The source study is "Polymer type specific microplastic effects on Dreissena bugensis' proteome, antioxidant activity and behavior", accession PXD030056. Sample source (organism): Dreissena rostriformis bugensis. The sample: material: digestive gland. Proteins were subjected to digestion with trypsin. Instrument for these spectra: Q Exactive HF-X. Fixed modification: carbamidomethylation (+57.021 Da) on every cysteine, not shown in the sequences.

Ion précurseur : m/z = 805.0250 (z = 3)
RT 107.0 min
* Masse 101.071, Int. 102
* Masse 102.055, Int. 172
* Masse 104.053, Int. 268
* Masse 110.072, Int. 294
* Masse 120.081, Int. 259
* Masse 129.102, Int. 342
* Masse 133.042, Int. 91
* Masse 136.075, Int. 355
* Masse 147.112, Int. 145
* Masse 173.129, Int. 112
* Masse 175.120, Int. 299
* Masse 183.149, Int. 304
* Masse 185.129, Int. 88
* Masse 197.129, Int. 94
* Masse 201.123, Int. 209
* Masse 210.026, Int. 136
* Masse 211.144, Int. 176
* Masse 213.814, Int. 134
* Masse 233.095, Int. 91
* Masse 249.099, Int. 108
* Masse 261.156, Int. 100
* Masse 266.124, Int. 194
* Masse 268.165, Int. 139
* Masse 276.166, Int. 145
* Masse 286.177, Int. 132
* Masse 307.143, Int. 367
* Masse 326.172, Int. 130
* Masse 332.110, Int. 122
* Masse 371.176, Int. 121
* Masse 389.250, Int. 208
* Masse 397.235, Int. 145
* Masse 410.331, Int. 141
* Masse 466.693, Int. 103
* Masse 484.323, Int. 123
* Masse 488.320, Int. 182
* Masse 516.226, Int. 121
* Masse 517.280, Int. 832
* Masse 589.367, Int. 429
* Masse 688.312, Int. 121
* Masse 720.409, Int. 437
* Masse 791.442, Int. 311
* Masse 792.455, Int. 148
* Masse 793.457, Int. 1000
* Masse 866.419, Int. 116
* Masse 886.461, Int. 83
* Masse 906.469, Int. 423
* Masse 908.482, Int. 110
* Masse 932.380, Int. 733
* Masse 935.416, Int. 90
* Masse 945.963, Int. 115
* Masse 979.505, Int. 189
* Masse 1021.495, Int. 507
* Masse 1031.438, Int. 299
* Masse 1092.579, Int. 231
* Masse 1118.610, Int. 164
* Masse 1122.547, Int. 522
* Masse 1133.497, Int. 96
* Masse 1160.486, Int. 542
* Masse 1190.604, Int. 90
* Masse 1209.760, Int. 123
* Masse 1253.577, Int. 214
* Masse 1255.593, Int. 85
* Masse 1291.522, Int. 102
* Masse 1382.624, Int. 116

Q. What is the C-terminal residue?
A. The residue is arginine (R).

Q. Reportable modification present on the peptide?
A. No.

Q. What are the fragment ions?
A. y1 +R = 175.12 | y2 +T = 276.17 | y3 +L = 389.25 | y4 +V = 488.32 | y5 +T = 589.37 | y6 +M = 720.41 | y7 +A = 791.44 | y8 +D = 906.47 | y9 +D = 1021.50 | y10 +T = 1122.55 | y11 +M = 1253.58 | y12 +E = 1382.62 | b5 = 688.31 | b7 +ED = 932.38 | b7²⁺ = 466.69 | b8 +V = 1031.44 | b8²⁺ = 516.23 | b9 +E = 1160.49 | b10 +M = 1291.52 | y5-H2O²⁺ = 286.18 | internal TV-CO = 173.13 | internal TV = 201.12 | internal MT = 233.10 | internal TDD = 332.11 | immonium E = 102.06 | immonium M = 104.05 | immonium C(cam) = 133.04

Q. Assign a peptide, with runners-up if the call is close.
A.
1. IRCEEEDVEMTDDAMTVLTR 99%

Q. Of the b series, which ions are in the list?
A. b5, b7, b8, b9 and b10.

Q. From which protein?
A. RuvB-like helicase (DPMN_053631, A0A9D4CNQ9, Dreissena polymorpha), residues 372 to 391.